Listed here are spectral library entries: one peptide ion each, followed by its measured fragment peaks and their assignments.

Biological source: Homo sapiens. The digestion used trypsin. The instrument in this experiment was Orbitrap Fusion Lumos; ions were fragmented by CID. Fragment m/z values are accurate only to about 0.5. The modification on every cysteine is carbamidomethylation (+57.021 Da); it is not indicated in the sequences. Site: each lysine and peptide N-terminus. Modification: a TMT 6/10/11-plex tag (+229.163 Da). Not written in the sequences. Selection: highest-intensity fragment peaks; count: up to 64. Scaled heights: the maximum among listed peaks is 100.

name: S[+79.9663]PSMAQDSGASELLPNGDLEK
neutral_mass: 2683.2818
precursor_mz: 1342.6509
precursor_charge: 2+
mz: [1001.57,1683.75,1658.91,1585.78,1026.31,618.31,1114.63,928.36,1325.03,1310.10,1659.94,1572.00,1973.00,1302.64,1275.71,1684.77,1570.71,1444.10,1472.67,983.40,984.38,1227.52,1586.78,1303.66,1665.68,1773.97,1622.44,1968.63,911.25,1228.35,694.12,1640.93,1641.88,1969.64,1884.63,946.43,1315.69,1115.73,1241.39,1359.57,1603.76,1276.95,790.39,1666.74,1901.81,1000.30,1567.77,1244.48,1279.64,1356.78,505.23,1113.14,783.20,1553.85,1245.55,1951.67,1265.46,1457.76,904.01,1655.61,1144.52,1439.59,733.33,1264.64]
rel: [100,48,35,28,23,21,18,16,15,15,13,13,13,12,12,11,11,10,9,9,9,9,8,8,7,7,7,6,6,6,6,6,6,5,5,5,5,5,5,5,5,5,5,5,5,4,4,4,4,4,4,4,4,4,4,4,4,4,4,3,3,3,3,3]
label: ["y7","b14","y14","b14-H3PO4","b7","y3","y8","b7-H3PO4",null,null,"y14 M+1","y13","y17",null,null,"b14 M+1","b13",null,"b13-H3PO4",null,null,"y9","b14-H3PO4 M+1",null,"b14-H2O","y15",null,null,"b6","y9 M+1",null,"y14-H2O",null,null,null,null,null,"y8 M+1","b10","b12-H3PO4",null,null,"y5",null,null,null,null,null,null,"y10","y2",null,"b5","y13-H2O",null,null,null,null,null,null,"y20++","b12-H2O","y4",null]
Confidence: fairly confident, 95%
Alternative assignments: SPS[+79.9663]MAQDSGASELLPNGDLEK - doubtful, 5%

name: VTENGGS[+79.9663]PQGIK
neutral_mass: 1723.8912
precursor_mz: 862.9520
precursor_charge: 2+
mz: [805.54,772.45,771.39,838.83,854.40,823.48,830.69,856.35,376.28,845.34,857.39,792.18,840.21,824.66,834.18,843.65,546.37,1473.82,798.12,1472.79,559.24,674.26,1299.65,851.02,1252.67,329.26,673.31,1350.64,806.72,560.35,847.18,788.27,730.39,1068.60,776.86,841.33,377.28,675.32,842.16,1069.61,737.28,954.43,1471.79,955.41,489.32,898.48,799.27,1082.37,800.55,1298.57,786.10,547.54,430.23,855.22,1180.43,787.03,876.74,1198.78,790.35,330.30,731.44,754.51,846.14,738.46]
rel: [100,52,52,51,47,45,39,33,20,18,18,17,15,14,13,12,12,12,12,12,11,11,11,11,11,10,9,9,8,8,7,7,7,7,7,7,7,6,6,6,6,6,5,5,5,5,5,5,5,5,5,5,5,5,5,4,4,4,4,4,4,4,4,4]
label: [null,null,"y5",null,null,null,null,"b7-H3PO4","y1",null,"b7-H3PO4 M+1",null,"y6-H3PO4",null,null,null,"y3",null,null,null,"b3","y4",null,null,null,"b1","b4",null,null,null,null,null,"b5","y9-H3PO4",null,"y6-H3PO4 M+1","y1 M+1","y4 M+1",null,"y9-H3PO4 M+1",null,null,null,null,"y2",null,null,null,null,"y11-H3PO4",null,"y3 M+1","b2",null,null,null,null,null,null,null,"b5 M+1","y5-NH3",null,null]
Confidence: confident, 99%

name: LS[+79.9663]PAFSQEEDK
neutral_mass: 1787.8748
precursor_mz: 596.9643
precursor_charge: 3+
mz: [585.39,811.88,548.21,825.32,491.27,620.29,577.81,473.97,650.07,588.49,579.27,376.24,826.36,511.89,499.25,572.62,482.57,678.22,483.21,492.28,456.77,749.26,538.70,621.31,536.57,580.33,558.34,556.25,413.27,679.31,707.32,1040.31,552.43,557.07,512.99,430.31,750.25,583.30,377.23,641.08,439.29,576.85,345.18,525.17,1041.36,533.12,532.08,576.25,543.59,375.19,526.29,465.31,539.49,894.33,510.23,500.09,497.81,448.04,586.74,658.13,356.07,574.04,575.28,895.42]
rel: [100,80,53,48,47,39,35,33,30,30,29,28,24,22,21,20,19,17,17,16,15,15,12,11,10,10,10,9,8,8,8,8,7,7,7,7,7,7,7,7,6,6,6,6,6,6,5,5,5,5,5,5,5,5,5,5,5,5,5,5,5,5,5,5]
label: ["b8++",null,null,"b5","y2","y3",null,null,"b9++",null,"a3","y1","b5 M+1","b7-H2O++",null,null,"y6++","b4",null,"y2 M+1","b6++","y4",null,"y3 M+1","b8-H3PO4++",null,null,"y7++","b5++","b4 M+1","b10++",null,null,null,null,null,"y4 M+1",null,"y1 M+1",null,"y5++",null,null,null,null,null,null,null,null,null,null,null,null,"b6-H2O","b2",null,null,null,null,null,null,null,null,null]
Confidence: confident, 99%